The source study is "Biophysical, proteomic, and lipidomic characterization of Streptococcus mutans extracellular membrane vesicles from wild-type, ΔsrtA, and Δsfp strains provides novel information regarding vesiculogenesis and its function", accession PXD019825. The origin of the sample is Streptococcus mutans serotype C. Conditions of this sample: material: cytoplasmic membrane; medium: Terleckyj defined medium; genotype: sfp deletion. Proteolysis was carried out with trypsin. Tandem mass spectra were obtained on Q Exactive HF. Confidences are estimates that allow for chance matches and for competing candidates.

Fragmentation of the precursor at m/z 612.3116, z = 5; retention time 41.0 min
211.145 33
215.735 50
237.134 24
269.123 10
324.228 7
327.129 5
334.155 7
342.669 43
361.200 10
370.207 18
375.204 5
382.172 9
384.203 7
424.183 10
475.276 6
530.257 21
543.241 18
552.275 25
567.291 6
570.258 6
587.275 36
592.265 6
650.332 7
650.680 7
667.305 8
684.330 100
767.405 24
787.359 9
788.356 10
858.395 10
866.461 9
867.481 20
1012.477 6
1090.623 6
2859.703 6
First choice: HVSKDTVPLLPNGHHPAFPGNGTPPNDKN, probability 60%
Neutral mass: 3056.522 Da
Labelled peaks: y5 587.275, y6 684.330, y6^2 342.669, b2 237.134, b5 567.291, b7 767.405, b7^2 384.203, b10 1090.623, y5-NH3 570.258, y6-NH3 667.305, y6-NH3^2 334.155, b6-H2O 650.332, b7-H2O^2 375.204, internal PL 211.145, internal PNG 269.123, internal PLL 324.228, internal PND 327.129, internal PPND 424.183, internal PNGHH 543.241, internal PPNDK 552.275